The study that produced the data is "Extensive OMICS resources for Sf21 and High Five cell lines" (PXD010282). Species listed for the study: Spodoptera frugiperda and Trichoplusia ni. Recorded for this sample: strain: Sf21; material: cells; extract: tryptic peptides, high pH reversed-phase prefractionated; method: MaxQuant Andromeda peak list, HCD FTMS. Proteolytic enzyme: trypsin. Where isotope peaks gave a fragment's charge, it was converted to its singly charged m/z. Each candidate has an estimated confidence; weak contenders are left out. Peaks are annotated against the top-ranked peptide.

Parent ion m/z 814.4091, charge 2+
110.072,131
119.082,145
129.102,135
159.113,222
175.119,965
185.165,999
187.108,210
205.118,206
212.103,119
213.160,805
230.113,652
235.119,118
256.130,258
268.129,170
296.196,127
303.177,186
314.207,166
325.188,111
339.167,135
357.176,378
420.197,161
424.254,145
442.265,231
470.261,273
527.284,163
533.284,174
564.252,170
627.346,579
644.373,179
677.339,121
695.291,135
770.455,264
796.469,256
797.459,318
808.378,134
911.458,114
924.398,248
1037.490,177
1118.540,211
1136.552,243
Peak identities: 110.072 = immonium H, 185.165 = a2, 187.108 = y2-H2O, 205.118 = y2, 213.160 = b2, 296.196 = b3-H2O, 314.207 = b3, 420.197 = internal PHNA, 424.254 = b4-H2O, 442.265 = b4, 533.284 = internal PHNAI, 677.339 = y7, 911.458 = y9, 1118.540 = b11-H2O, 1136.552 = b11
Rank 1: VLTQMGSPHNAISSVS - highly likely, 90%
Calculated mass: 1626.8036 Da; Backbone bonds with an ion: 7 of 15; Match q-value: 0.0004